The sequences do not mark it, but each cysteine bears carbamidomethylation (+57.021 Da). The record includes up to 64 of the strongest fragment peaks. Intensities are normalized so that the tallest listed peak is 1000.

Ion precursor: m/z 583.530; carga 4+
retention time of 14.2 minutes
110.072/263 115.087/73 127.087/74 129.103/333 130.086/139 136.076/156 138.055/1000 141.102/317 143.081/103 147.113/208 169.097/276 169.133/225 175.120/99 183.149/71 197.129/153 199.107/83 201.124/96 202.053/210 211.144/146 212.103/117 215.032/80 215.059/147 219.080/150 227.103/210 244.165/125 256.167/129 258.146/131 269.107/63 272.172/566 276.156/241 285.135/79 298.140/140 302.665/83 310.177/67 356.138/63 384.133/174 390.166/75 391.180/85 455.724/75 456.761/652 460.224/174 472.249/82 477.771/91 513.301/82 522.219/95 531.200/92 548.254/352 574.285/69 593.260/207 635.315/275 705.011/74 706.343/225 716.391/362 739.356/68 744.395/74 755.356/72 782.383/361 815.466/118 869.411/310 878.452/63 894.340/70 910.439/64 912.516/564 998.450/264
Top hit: AM[+15.9949]PNMLM[+15.9949]FRPADGKETAGAYK, 35%; AM[+15.9949]PNM[+15.9949]LMFRPADGKETAGAYK, 25%
The doubt is over which residue is modified.
Observed mass: 2330.091 Da
Explained peaks, assuming the first: 147.113 [y1], 310.177 [y2], 739.356 [y7], 705.011 [y19+++], 219.080 [b2], 129.103 [y1-H2O], 130.086 [y1-NH3], 136.076 [imm(Y)]

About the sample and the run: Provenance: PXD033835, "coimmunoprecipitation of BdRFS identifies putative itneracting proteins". The biological source of the sample is Brachypodium distachyon. The sample: material: leaf; health: healthy; extract: co-immunoprecipitation eluate, in-gel trypsin digest. Proteins were proteolysed with trypsin. Note that the data were acquired on Q Exactive HF with HCD fragmentation.